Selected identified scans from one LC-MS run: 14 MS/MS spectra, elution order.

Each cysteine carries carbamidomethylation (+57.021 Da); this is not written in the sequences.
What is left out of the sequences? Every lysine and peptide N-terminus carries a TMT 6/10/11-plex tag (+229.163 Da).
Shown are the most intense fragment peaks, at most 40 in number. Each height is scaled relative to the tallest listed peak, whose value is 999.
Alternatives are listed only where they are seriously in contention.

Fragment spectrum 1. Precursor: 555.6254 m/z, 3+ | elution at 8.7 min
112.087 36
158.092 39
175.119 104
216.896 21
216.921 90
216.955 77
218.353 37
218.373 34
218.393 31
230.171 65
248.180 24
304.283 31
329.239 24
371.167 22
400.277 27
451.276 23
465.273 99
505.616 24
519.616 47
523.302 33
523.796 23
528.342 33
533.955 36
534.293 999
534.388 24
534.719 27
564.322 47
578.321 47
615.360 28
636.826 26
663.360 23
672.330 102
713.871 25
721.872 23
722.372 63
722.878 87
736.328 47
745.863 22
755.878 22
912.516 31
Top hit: VAQSTGRPEM(ox)STR
Estimated probability: 0.99
Other possibilities: -
Molecular formula: C64[13C]4H118N21[15N]O24S
Precursor error: +1.7 ppm
Annotated peaks: [(112.087, "imm. R-NH3"), (158.092, "y1-NH3"), (175.119, "y1"), (230.171, "tag ion"), (329.239, "b1"), (400.277, "b2"), (465.273, "b7^2"), (534.293, "precursor-CH4SO^3"), (578.321, "b9^2"), (672.330, "y6-CH4SO"), (736.328, "y6"), (912.516, "b7-NH3")]

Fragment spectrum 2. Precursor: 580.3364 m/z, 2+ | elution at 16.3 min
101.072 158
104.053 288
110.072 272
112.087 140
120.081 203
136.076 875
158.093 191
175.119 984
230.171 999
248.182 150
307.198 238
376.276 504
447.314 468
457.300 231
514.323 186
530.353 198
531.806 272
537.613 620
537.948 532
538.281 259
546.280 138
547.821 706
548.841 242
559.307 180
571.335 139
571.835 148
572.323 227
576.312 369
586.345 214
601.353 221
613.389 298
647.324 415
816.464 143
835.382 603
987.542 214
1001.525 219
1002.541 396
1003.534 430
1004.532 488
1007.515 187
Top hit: NAVSPTSVR
Estimated probability: 0.90
Other possibilities: -
Molecular formula: C46[13C]4H87N14[15N]O16
Precursor error: +2.0 ppm
Annotated peaks: [(112.087, "imm. R-NH3"), (158.093, "y1-NH3"), (175.119, "y1"), (230.171, "tag ion"), (514.323, "b3"), (571.335, "precursor-H2O^2"), (571.835, "precursor-H2O^2 iso1"), (601.353, "b4"), (816.464, "y8")]

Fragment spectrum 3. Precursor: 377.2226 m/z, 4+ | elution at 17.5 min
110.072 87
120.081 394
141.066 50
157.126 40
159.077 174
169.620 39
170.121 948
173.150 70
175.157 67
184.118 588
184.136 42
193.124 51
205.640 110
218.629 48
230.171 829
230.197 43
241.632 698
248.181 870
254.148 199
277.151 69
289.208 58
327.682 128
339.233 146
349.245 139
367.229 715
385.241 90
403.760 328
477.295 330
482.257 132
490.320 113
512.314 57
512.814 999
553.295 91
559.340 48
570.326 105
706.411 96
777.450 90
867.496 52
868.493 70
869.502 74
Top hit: HDAPARRGQLR
Estimated probability: 0.90
Other possibilities: -
Molecular formula: C60[13C]4H109N24[15N]O17
Precursor error: +5.0 ppm
Annotated peaks: [(110.072, "imm. H"), (184.118, "b1^2"), (230.171, "tag ion"), (241.632, "b2^2"), (277.151, "b3^2"), (339.233, "a1"), (367.229, "b1"), (477.295, "y8^2"), (482.257, "b2"), (512.814, "y9^2"), (553.295, "b3"), (570.326, "y10^2")]

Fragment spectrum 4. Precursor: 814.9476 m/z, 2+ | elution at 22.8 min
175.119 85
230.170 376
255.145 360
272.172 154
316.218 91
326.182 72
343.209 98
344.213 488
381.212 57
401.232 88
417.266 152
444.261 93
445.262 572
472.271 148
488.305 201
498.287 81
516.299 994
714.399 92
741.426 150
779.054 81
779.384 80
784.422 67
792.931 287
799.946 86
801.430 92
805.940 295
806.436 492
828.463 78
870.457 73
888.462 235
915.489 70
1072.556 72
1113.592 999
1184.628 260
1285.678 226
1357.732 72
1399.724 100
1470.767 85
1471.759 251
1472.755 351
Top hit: NTAPTSSPSITAPR
Estimated probability: 0.99
Other possibilities: -
Molecular formula: C66[13C]4H118N19[15N]O24
Precursor error: +4.5 ppm
Annotated peaks: [(175.119, "y1"), (230.170, "tag ion"), (255.145, "y2-NH3"), (272.172, "y2"), (316.218, "a1"), (326.182, "y3-NH3"), (343.209, "y3"), (344.213, "b1"), (417.266, "a2"), (444.261, "y4"), (445.262, "b2"), (488.305, "a3"), (498.287, "b3-H2O"), (516.299, "b3"), (714.399, "b5"), (741.426, "y7"), (801.430, "b6"), (805.940, "precursor-H2O^2"), (806.436, "precursor-NH3^2"), (828.463, "y8"), (870.457, "b7-H2O"), (888.462, "b7"), (915.489, "y9"), (1072.556, "b9"), (1113.592, "y11"), (1184.628, "y12"), (1285.678, "y13")]

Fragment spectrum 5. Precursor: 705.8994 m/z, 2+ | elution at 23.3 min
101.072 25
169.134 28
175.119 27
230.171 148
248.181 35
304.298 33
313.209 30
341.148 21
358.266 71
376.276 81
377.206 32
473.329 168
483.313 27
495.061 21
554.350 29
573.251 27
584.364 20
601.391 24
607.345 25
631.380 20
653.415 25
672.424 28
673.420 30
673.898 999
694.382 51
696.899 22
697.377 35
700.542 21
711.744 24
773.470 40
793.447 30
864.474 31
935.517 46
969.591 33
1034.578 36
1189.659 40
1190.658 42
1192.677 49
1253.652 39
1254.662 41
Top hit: M(ox)VAAVSCAK
Estimated probability: 0.99
Other possibilities: -
Molecular formula: C54[13C]8H109N13[15N]2O17S2
Precursor error: +4.7 ppm
Annotated peaks: [(230.171, "tag ion"), (358.266, "y1-H2O"), (376.276, "y1"), (377.206, "b1"), (483.313, "b3-CH4SO"), (554.350, "b4-CH4SO"), (607.345, "y3"), (653.415, "b5-CH4SO"), (673.898, "precursor-CH4SO^2"), (694.382, "y4"), (696.899, "precursor-H2O^2"), (697.377, "precursor-NH3^2"), (793.447, "y5"), (864.474, "y6"), (935.517, "y7"), (1034.578, "y8")]

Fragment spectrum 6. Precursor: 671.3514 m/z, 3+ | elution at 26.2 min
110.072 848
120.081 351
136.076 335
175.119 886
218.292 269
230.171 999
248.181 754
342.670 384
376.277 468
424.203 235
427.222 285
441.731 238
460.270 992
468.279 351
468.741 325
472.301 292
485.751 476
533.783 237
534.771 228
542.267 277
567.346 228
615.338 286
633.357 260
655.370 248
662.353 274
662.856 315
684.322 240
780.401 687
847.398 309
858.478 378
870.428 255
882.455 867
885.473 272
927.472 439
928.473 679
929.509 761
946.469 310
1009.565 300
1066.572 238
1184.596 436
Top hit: MEGHYVHAGNILGTQR
Estimated probability: 0.90
Other possibilities: -
Molecular formula: C84[13C]4H139N26[15N]O25S
Precursor error: +3.1 ppm
Annotated peaks: [(110.072, "imm. H"), (136.076, "imm. Y"), (175.119, "y1"), (230.171, "tag ion"), (342.670, "b4^2"), (424.203, "b5^2"), (533.783, "y10^2"), (542.267, "b7^2"), (684.322, "b4"), (847.398, "b5"), (858.478, "y8"), (929.509, "y9"), (946.469, "b6"), (1066.572, "y10")]

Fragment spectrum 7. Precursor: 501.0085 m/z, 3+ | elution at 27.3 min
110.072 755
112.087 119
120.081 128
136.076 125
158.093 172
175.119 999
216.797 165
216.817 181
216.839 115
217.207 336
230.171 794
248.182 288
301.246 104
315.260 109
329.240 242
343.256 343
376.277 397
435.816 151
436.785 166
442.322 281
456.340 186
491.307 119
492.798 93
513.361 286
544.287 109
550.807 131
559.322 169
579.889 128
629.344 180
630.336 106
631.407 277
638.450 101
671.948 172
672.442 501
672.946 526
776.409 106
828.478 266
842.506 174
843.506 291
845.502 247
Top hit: LAVKPGTK
Estimated probability: 0.95
Other possibilities: -
Molecular formula: C61[13C]12H128N13[15N]3O16
Precursor error: +1.9 ppm
Annotated peaks: [(230.171, "tag ion"), (315.260, "a1"), (343.256, "b1"), (376.277, "y1"), (435.816, "b4^2"), (513.361, "b3"), (579.889, "y7^2"), (631.407, "y4")]

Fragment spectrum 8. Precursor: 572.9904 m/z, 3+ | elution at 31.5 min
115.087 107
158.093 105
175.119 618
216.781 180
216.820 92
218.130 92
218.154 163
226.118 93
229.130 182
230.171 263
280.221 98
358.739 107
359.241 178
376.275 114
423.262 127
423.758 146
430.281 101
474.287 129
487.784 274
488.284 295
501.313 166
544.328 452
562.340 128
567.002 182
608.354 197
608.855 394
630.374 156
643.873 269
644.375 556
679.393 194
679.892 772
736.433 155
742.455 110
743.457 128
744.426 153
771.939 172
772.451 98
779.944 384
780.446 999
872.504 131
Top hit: SLNPQLGTDADK
Estimated probability: 0.90
Other possibilities: -
Molecular formula: C68[13C]8H127N17[15N]2O25
Precursor error: +2.0 ppm
Annotated peaks: [(230.171, "tag ion"), (376.275, "y1"), (430.281, "b2"), (544.328, "b3"), (562.340, "y3")]

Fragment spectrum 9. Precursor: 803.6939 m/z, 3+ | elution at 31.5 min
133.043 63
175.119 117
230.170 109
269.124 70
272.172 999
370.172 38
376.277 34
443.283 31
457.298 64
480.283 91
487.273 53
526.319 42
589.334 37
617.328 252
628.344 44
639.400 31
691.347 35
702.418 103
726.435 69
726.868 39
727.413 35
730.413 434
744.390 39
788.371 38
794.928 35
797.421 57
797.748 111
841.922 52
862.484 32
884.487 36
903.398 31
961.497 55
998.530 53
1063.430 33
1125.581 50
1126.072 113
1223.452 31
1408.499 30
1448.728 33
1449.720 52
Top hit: VQCIPGNTSCCDCGLADPR
Estimated probability: 0.99
Other possibilities: -
Molecular formula: C92[13C]4H158N29[15N]O34S4
Precursor error: +2.3 ppm
Annotated peaks: [(133.043, "imm. C(cam)"), (175.119, "y1"), (230.170, "tag ion"), (269.124, "PGN internal"), (272.172, "y2"), (370.172, "y3-NH3"), (457.298, "b2"), (589.334, "a3"), (617.328, "b3"), (628.344, "y6"), (702.418, "a4"), (730.413, "b4"), (788.371, "y7"), (884.487, "b6"), (903.398, "y8"), (998.530, "b7"), (1063.430, "y9"), (1223.452, "y10")]

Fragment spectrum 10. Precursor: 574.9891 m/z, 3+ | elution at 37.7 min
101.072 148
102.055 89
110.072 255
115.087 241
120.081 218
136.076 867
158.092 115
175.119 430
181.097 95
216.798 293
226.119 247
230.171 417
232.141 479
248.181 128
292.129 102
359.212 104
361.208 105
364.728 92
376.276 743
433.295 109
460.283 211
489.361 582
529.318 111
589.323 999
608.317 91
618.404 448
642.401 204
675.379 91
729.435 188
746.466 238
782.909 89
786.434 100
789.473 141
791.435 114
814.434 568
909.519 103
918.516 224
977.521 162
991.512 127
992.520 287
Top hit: MVEPQYQELK
Estimated probability: 0.99
Other possibilities: -
Molecular formula: C72[13C]8H129N15[15N]2O22S
Precursor error: +1.6 ppm
Annotated peaks: [(101.072, "imm. Q"), (102.055, "imm. E"), (136.076, "imm. Y"), (226.119, "PQ internal"), (230.171, "tag ion"), (292.129, "QY internal"), (361.208, "b1"), (364.728, "y4-H2O^2"), (376.276, "y1"), (460.283, "b2"), (489.361, "y2"), (589.323, "b3"), (618.404, "y3"), (729.435, "y4-NH3"), (746.466, "y4"), (814.434, "b5"), (909.519, "y5")]
Probably co-isolated: EGLLFEGR, charge 2, m/z 575.33; its peaks: y1 175.119, y2 232.141, b3 529.318, b4 642.401, b5 789.473, b6 918.516

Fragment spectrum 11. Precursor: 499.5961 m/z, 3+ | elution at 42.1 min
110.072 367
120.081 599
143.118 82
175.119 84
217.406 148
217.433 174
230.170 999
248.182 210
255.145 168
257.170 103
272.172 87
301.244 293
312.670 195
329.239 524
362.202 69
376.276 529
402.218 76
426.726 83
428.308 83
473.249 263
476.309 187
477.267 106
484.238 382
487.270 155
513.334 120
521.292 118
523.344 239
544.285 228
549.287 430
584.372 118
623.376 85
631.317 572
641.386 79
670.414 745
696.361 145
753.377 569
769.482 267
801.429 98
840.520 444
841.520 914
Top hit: DGFFGLSASNPR
Estimated probability: 0.99
Other possibilities: -
Molecular formula: C64[13C]4H102N17[15N]O20
Precursor error: +2.8 ppm
Annotated peaks: [(120.081, "imm. F"), (175.119, "y1"), (230.170, "tag ion"), (255.145, "y2-NH3"), (272.172, "y2"), (402.218, "b2"), (473.249, "y4"), (521.292, "a3"), (544.285, "y5"), (549.287, "b3"), (631.317, "y6"), (696.361, "b4"), (753.377, "b5"), (801.429, "y8")]

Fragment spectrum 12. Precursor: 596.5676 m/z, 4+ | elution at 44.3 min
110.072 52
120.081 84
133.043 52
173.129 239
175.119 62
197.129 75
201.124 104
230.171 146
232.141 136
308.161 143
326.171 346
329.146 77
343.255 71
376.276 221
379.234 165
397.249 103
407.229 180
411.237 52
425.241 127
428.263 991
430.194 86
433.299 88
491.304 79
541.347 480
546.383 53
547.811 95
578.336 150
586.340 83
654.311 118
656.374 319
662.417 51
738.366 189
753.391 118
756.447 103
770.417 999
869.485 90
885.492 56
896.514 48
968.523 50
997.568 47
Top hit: NLEAVETLGSTSTICSDK
Estimated probability: 0.90
Other possibilities: -
Molecular formula: C94[13C]8H173N23[15N]2O37S
Precursor error: +2.5 ppm
Annotated peaks: [(133.043, "imm. C(cam)"), (230.171, "tag ion"), (376.276, "y1"), (491.304, "y2"), (578.336, "y3"), (586.340, "b3"), (738.366, "y4"), (756.447, "b5"), (885.492, "b6"), (968.523, "b7-H2O")]

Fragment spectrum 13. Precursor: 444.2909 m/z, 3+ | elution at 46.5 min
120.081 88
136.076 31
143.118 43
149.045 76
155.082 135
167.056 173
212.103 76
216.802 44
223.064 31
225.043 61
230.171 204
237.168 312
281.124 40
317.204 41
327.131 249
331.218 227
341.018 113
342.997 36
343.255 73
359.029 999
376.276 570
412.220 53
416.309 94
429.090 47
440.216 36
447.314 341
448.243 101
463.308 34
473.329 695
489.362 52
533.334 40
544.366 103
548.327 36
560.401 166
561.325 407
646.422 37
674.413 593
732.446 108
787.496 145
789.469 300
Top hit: SMLLLAPK
Estimated probability: 0.99
Other possibilities: -
Molecular formula: C56[13C]8H113N11[15N]2O14S
Precursor error: +3.7 ppm
Annotated peaks: [(230.171, "tag ion"), (237.168, "y2^2"), (317.204, "b1"), (376.276, "y1"), (448.243, "b2"), (473.329, "y2"), (533.334, "a3"), (544.366, "y3"), (561.325, "b3"), (674.413, "b4"), (787.496, "b5")]

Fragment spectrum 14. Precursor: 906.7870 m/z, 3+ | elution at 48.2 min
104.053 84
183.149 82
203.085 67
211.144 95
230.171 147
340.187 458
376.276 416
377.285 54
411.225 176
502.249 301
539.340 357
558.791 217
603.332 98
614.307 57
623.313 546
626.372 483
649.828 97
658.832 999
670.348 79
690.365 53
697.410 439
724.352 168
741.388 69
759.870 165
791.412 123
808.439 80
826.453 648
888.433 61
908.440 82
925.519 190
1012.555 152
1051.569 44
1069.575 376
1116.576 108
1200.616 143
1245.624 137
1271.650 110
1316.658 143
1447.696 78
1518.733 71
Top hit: ASSQSTDPLEAMAMGSVEASYK
Estimated probability: 0.99
Other possibilities: -
Molecular formula: C109[13C]8H190N26[15N]2O41S2
Precursor error: +3.6 ppm
Annotated peaks: [(104.053, "imm. M"), (183.149, "PL-CO internal"), (203.085, "AM internal"), (211.144, "PL internal"), (230.171, "tag ion"), (340.187, "PLE internal"), (376.276, "y1"), (411.225, "PLEA internal"), (539.340, "y2"), (603.332, "b4"), (626.372, "y3"), (690.365, "b5"), (697.410, "y4"), (791.412, "b6"), (808.439, "y5-H2O"), (826.453, "y5"), (888.433, "b7-H2O"), (925.519, "y6"), (1012.555, "y7"), (1051.569, "y8-H2O"), (1069.575, "y8"), (1116.576, "b9"), (1200.616, "y9"), (1245.624, "b10"), (1271.650, "y10"), (1316.658, "b11"), (1447.696, "b12"), (1518.733, "b13")]

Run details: Sample origin: Rattus norvegicus. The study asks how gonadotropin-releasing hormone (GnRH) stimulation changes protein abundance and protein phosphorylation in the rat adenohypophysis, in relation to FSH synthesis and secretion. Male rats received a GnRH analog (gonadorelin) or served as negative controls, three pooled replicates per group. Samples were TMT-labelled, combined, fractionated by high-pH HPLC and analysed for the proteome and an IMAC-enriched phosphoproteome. Proteins were subjected to digestion with trypsin. Acquisition: HCD on Q Exactive HF.